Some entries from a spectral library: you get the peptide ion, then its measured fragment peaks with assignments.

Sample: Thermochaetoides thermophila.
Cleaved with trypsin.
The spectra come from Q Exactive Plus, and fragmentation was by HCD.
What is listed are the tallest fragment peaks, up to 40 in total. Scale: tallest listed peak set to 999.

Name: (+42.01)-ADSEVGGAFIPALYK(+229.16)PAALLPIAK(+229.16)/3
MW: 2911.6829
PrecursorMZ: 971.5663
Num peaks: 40
173.461 103
173.470 350
199.071 144 SE-H2O internal
217.080 59 SE internal
229.081 99 b2
230.169 182 intact tag
298.102 325 b3-H2O
314.096 61
316.112 115 b3
376.274 107 y1
427.144 422 b4-H2O
445.155 450 b4
447.311 138 y2
544.223 244 b5
601.246 118 b6
657.448 646 y4
658.266 290 b7
729.305 183 b8
740.506 121 y10²⁺
770.531 115 y5
802.507 254
822.036 77 y11²⁺
822.535 88 y11²⁺ 13C
878.576 80 y12²⁺
879.080 94 y12²⁺ 13C
883.617 71 y6
915.584 57
962.116 110
962.622 999 y14²⁺
1019.161 121 y15²⁺
1019.661 250 y15²⁺ 13C
1062.651 72
1092.696 168 y16²⁺
1093.197 305 y16²⁺ 13C
1122.741 515 y9
1154.715 94
1185.233 166 y19²⁺
1185.737 263 y19²⁺ 13C
1235.274 78
1267.796 153
Assignment confidence: confident

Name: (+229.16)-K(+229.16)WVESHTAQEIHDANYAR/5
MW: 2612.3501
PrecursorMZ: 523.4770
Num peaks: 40
110.071 999 imm H
136.076 161 imm Y
175.119 366 y1
230.170 179 intact tag
248.180 233
399.909 156
423.695 219 y7²⁺
436.791 125 b3²⁺
436.920 109
442.923 119 b7³⁺
501.270 110
501.313 481 b4²⁺
503.619 94
509.289 162 b9³⁺
519.875 207 parent-H2O⁵⁺
520.042 100
520.077 209 parent-NH3⁵⁺
520.276 196 parent-NH3⁵⁺ 13C
530.831 120
535.823 137 b5-H2O²⁺
544.828 506 b5²⁺
546.298 223
552.303 269 b10³⁺
575.287 157
594.299 423 y5
599.361 120
600.276 111 y10-NH3²⁺
613.358 138 b6²⁺
618.320 101
627.334 94
644.307 127 y11²⁺
666.888 118
694.832 103 y12²⁺
699.402 94 b8²⁺
705.853 111
706.354 118
709.326 618 y6
846.385 264 y7
873.399 173
890.377 98
Assignment confidence: confident

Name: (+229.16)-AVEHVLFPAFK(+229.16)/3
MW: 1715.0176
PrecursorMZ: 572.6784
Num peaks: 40
110.071 285 imm H
115.086 478
120.080 350 imm F
149.558 196
173.467 94
175.118 131
230.170 271 intact tag
248.180 105
333.691 968 b4²⁺
346.220 140 y4²⁺
376.275 249 y1
383.225 405 b5²⁺
389.249 97
391.553 107
439.767 206 b6²⁺
448.783 145
517.276 174
517.320 104 y7-NH3²⁺
523.343 284 y2
529.317 401 b3
560.828 210
586.826 637
594.381 223 y3
629.371 113
643.367 366
666.377 487 b4
689.372 143
691.433 851 y4
699.910 285
713.403 223
727.922 95
728.420 999
754.359 118
765.446 130 b5
787.958 310
801.955 157
802.456 213
838.501 244 y5
878.528 130 b6
941.513 178
Assignment confidence: confident